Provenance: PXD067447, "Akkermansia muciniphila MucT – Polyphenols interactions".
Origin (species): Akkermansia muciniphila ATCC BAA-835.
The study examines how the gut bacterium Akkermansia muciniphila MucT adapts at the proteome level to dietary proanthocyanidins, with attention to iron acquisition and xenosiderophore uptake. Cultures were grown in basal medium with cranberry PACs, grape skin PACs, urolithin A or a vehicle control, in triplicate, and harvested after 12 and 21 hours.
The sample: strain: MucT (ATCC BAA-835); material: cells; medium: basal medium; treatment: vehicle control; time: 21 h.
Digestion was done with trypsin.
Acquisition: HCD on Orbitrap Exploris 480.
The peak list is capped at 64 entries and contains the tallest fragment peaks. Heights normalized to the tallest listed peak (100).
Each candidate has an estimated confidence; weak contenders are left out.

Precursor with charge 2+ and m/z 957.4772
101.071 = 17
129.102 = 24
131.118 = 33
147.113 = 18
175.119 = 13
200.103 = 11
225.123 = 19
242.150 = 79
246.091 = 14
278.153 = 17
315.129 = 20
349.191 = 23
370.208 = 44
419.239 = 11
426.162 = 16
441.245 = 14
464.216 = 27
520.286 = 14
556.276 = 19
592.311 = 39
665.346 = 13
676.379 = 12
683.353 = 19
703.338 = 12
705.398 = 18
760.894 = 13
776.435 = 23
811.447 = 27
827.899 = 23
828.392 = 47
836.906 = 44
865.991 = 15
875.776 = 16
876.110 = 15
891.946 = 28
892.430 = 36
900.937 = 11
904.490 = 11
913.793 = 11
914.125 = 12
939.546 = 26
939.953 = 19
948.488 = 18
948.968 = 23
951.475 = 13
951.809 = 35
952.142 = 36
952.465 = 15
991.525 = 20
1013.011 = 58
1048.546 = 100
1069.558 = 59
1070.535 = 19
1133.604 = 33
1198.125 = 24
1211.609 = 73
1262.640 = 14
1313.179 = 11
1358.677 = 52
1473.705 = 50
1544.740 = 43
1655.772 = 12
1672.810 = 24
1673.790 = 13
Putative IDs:
* LQQADFYGSQALKDAMK (near certain, 99%)
Calculated monoisotopic mass: 1912.9353 Da | Mass error: +2.4 ppm | Matched intensity: 57% | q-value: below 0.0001 | Protein: Mucin-associated surface protein (MASP) (Amuc_0866, B2UQG4) | Residues the ladder does not order: none
Ion assignments: 101.071 is imm. Q; 129.102 is y1-H2O; 147.113 is y1; 200.103 is internal-QA; 225.123 is b2-NH3; 242.150 is b2; 278.153 is y2; 315.129 is internal-QAD; 349.191 is y3; 370.208 is b3; 441.245 is b4; 464.216 is y4; 556.276 is b5; 592.311 is y5; 703.338 is b6; 705.398 is y6; 776.435 is y7; 827.899 is y15-H2O^2; 828.392 is y15-NH3^2; 836.906 is y15^2; 900.937 is y16^2; 904.490 is y8; 948.968 is precursor-NH3^2; 991.525 is y9; 1048.546 is y10; 1211.609 is y11; 1358.677 is y12; 1473.705 is y13; 1544.740 is y14; 1655.772 is y15-NH3; 1672.810 is y15